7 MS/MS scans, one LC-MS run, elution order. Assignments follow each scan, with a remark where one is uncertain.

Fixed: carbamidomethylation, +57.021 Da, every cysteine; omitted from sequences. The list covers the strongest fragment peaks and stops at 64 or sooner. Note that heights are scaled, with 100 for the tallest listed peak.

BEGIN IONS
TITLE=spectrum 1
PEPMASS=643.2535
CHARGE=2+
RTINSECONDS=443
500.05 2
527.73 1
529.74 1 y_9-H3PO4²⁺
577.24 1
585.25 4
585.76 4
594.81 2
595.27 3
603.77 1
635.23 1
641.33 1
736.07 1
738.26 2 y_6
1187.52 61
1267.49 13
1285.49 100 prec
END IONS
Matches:
#1 EFDRHSGS[+79.9663]DR | 0.35
#2 EFDRHS[+79.9663]GSDR | 0.25
Positional isomers that this scan does not fully resolve.

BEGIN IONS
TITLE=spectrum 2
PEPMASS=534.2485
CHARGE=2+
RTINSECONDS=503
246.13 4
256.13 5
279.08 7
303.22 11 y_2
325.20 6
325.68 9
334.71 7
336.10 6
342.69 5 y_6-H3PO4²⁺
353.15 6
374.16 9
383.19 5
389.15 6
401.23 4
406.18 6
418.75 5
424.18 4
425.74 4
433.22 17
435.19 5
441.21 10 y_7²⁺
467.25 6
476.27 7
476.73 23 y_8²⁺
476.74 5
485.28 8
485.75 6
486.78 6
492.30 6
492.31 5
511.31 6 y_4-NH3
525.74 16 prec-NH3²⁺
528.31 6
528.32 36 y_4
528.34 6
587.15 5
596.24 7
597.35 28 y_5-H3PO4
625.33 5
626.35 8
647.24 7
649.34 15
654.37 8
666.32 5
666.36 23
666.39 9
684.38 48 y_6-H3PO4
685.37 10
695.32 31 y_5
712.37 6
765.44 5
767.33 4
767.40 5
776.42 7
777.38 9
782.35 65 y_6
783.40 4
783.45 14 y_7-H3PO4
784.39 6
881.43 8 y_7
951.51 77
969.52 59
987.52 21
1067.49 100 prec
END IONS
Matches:
#1 DAVSS[+79.9663]PQKR | 0.99
Calculated monoisotopic mass: 1066.4808 Da
Share of listed intensity explained: 45%
Organism: Homo sapiens
Residues the ladder does not order: P6-Q7, K8-R9

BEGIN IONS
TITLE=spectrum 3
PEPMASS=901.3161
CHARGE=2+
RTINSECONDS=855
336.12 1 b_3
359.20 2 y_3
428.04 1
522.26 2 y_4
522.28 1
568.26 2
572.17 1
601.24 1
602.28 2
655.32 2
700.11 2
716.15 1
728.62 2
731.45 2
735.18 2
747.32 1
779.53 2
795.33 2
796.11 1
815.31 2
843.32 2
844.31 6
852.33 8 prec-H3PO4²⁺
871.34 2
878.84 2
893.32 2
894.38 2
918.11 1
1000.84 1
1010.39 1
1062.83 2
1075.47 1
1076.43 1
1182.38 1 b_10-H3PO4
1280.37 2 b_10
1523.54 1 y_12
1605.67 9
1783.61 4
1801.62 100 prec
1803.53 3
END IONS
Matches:
#1 DYGHS[+79.9663]SS[+79.9663]RDDYPSR | 0.25
#2 DYGHS[+79.9663]S[+79.9663]SRDDYPSR | 0.25
#3 DYGHSS[+79.9663]S[+79.9663]RDDYPSR | 0.20
#4 DY[+79.9663]GHSSS[+79.9663]RDDYPSR | 0.05
Positional isomers that this scan does not fully resolve.

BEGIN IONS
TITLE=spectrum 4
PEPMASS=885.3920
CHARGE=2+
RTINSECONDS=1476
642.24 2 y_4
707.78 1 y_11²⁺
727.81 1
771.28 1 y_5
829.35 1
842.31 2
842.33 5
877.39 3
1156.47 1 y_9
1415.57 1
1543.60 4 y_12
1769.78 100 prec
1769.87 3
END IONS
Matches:
#1 ILEEENSLAEY[+79.9663]HSR | 0.80
#2 ILEEENSLAEYHS[+79.9663]R | 0.05
Positional isomers that this scan does not fully resolve.
Organism: Homo sapiens

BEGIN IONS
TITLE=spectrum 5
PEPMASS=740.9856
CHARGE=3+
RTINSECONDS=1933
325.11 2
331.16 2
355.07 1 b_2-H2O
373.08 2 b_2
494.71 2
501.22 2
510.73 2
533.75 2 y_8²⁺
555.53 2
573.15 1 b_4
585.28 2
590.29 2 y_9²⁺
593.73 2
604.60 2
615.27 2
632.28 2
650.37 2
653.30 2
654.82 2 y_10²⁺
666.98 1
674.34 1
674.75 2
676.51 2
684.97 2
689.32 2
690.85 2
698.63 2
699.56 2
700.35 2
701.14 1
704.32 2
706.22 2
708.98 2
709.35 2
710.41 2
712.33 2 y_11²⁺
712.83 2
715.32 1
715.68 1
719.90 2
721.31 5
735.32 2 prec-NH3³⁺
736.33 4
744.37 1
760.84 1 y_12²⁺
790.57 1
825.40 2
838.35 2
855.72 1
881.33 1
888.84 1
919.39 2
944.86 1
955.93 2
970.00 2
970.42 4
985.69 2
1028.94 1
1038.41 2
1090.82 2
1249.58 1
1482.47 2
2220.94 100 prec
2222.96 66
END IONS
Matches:
#1 [+42.0106]-SY[+79.9663]AEKPDEITKDEWMEK | 0.90
Calculated monoisotopic mass: 2219.9334 Da
Share of listed intensity explained: 41%
Organism: Homo sapiens
Residues the ladder does not order: S1-Y2, A3-E4, T10-K17

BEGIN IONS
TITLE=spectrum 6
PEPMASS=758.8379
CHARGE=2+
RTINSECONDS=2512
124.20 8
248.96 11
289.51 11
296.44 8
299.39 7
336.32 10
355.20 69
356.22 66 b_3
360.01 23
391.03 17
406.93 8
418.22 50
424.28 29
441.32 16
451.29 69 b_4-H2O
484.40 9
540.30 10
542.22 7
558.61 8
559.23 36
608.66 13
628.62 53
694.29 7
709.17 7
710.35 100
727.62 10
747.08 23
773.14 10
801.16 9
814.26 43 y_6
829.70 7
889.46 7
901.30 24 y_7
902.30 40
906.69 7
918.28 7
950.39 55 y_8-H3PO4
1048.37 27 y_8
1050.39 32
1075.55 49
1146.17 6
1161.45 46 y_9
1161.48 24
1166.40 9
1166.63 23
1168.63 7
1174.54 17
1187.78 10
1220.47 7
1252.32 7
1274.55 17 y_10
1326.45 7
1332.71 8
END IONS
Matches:
#1 ELILFSNS[+79.9663]DNER | 0.75
#2 ELILFS[+79.9663]NSDNER | 0.15
Positional isomers that this scan does not fully resolve.

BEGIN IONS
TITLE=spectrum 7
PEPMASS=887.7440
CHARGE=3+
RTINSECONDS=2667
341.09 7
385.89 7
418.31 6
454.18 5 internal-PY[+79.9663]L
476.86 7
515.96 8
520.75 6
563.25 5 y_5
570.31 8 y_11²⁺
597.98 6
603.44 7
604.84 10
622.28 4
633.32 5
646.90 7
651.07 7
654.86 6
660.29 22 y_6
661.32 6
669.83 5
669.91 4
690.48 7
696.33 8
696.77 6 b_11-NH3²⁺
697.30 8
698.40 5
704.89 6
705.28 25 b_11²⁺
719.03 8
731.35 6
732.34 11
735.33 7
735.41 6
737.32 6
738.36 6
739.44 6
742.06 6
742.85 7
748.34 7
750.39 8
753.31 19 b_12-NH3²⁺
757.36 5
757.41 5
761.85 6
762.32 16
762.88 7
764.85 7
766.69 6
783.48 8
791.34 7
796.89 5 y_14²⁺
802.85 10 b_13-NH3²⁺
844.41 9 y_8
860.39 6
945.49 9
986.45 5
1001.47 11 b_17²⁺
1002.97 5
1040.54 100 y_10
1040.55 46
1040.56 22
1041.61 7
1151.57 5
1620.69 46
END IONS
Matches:
#1 FNDEHIPESPY[+79.9663]LVPVIAPSDDAR | 0.60
#2 FNDEHIPES[+79.9663]PYLVPVIAPSDDAR | 0.30
Positional isomers that this scan does not fully resolve.
Organism: Homo sapiens

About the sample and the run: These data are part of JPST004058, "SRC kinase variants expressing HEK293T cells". The specimen is from Homo sapiens. Experimental condition: strain: HEK293T; material: cell lysate; extract: TiO2 phosphopeptide enrichment. Enzyme used for proteolysis: trypsin.